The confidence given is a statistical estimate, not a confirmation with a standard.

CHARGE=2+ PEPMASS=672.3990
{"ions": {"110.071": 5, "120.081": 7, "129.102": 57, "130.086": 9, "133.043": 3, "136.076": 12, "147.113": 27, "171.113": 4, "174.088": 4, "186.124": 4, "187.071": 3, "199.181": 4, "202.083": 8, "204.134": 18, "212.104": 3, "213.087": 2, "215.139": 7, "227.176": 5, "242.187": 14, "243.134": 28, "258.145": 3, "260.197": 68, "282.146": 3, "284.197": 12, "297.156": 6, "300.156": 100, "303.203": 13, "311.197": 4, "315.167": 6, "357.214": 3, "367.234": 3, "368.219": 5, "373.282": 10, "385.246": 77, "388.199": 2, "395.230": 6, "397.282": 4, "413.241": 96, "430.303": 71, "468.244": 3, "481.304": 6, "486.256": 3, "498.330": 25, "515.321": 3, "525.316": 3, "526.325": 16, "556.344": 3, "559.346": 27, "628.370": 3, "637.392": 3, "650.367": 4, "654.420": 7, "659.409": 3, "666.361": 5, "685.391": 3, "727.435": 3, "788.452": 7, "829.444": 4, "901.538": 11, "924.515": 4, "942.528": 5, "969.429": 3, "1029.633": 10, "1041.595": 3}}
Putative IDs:
* IKLW[+15.9949]DLEGLIK: 0.99
Modifications: oxidation on W4; Elemental formula: C64H106N14O17; Calculated mass: 1342.7860 Da; Error: -1.9 ppm; Share of listed intensity explained: 57%; Backbone bonds with an ion: 6 of 10; Precursor neutral mass: 1342.783 Da; Residues whose order the peaks leave open: I1-K2, L3-L6
Annotation:
ion	m/z
y1	147.113
y2	260.197
y3	373.282
y4	430.303
y5	559.346
b2	242.187
y1-H2O	129.102
y1-NH3	130.086
y6-H2O	654.420
int(LEG-H2O)	282.146
int(GLI)	284.197
int(LEG)	300.156
int(LEGL)	413.241

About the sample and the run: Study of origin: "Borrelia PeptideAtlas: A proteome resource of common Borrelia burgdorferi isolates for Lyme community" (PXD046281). The biological source of the sample is Borreliella burgdorferi.